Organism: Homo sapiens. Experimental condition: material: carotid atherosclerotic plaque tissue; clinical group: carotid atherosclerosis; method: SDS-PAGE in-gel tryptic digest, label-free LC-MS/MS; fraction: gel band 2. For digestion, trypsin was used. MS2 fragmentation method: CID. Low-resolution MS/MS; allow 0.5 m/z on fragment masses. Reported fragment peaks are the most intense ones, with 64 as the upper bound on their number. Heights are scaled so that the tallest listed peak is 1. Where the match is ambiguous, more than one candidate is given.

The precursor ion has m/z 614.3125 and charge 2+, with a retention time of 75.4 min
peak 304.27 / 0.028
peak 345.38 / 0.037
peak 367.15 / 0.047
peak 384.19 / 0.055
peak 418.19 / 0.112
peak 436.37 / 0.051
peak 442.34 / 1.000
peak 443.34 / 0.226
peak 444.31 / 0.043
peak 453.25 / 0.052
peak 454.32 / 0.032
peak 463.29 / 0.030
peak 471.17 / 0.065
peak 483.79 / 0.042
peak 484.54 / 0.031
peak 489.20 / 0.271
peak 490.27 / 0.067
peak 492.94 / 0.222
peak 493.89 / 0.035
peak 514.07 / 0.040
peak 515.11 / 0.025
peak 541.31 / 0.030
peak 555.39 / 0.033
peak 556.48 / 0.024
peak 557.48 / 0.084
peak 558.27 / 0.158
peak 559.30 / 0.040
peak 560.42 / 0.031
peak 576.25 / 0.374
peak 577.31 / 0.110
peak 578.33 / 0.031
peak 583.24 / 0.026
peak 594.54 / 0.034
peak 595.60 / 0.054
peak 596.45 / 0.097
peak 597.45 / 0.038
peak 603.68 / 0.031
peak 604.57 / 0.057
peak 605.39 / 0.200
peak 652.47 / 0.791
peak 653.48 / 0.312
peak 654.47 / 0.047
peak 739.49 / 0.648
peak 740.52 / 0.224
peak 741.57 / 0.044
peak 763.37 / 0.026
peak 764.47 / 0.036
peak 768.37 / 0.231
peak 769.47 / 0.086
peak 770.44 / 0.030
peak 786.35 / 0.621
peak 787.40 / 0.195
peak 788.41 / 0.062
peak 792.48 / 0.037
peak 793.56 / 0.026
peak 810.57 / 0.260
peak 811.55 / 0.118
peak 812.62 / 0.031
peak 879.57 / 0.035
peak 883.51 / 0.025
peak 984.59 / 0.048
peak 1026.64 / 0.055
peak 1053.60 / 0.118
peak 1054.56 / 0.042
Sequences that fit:
  GGEC[+71.0371]ASPLPGLR, strong, 90%
Molecular formula: C51H86N16O17S | Calculated mass: 1226.6078 Da | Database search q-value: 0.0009 | Protein: Latent-transforming growth factor beta-binding protein 4 (LTBP4, Q8N2S1) | Position in protein: 295-306 | Taxon: Homo sapiens | Precursor neutral mass: 1226.610 Da | Residues whose order the peaks leave open: G10-L11
Marked peaks:
ion	m/z
y3	345.38
b4	418.19
y4	442.34
y4 isotope	443.34
b5-H2O	471.17
b5	489.20
b5 isotope	490.27
y9^2+	492.94
y5	555.39
y10^2+	557.48
b6-H2O	558.27
b6-H2O isotope	559.30
b6	576.25
b6 isotope	577.31
p-H2O^2+	605.39
y6	652.47
y6 isotope	653.48
y7	739.49
y7 isotope	740.52
b8-H2O	768.37
b8-H2O isotope	769.47
b8	786.35
b8 isotope	787.40
y8-H2O	792.48
y8	810.57
y8 isotope	811.55
b9	883.51
y9	984.59
b11	1053.60
b11 isotope	1054.56